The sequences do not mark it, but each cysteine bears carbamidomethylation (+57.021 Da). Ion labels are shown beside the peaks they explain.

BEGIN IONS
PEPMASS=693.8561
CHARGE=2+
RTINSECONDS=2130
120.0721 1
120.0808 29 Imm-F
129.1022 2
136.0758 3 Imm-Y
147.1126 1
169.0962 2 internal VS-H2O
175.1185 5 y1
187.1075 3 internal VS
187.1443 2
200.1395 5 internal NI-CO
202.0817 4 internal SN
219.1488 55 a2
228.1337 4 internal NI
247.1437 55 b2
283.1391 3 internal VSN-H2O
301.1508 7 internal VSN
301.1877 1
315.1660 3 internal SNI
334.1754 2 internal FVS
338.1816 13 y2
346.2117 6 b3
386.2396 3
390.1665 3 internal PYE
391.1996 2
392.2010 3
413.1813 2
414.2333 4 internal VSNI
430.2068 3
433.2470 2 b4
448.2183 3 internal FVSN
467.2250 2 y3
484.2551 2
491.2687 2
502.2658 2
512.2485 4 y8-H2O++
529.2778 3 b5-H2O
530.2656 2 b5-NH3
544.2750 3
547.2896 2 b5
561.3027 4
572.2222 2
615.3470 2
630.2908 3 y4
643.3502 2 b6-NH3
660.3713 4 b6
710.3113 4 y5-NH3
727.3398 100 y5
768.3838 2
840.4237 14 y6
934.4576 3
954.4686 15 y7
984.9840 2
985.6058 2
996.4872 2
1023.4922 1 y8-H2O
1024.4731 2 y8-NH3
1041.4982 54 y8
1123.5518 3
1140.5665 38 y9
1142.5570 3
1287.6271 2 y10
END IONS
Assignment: VFVSNIPYEYR (confidence 99%)
Modifications: none
Formula: C66H95N15O18
Intensity explained: 90%
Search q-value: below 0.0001
Protein match: RRM domain-containing protein (NEZAVI_LOCUS15088, A0A9P0MU83)
Taxon: Nezara viridula
Neutral mass: 1385.698 Da

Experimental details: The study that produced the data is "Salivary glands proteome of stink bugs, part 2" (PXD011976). The material is from Nezara viridula. Sample details: material: salivary glands; sex and stage: mature female; extract: soluble protein extract, trypsin digest. Cleavage enzyme: trypsin. The mass spectrometer was Q Exactive Plus.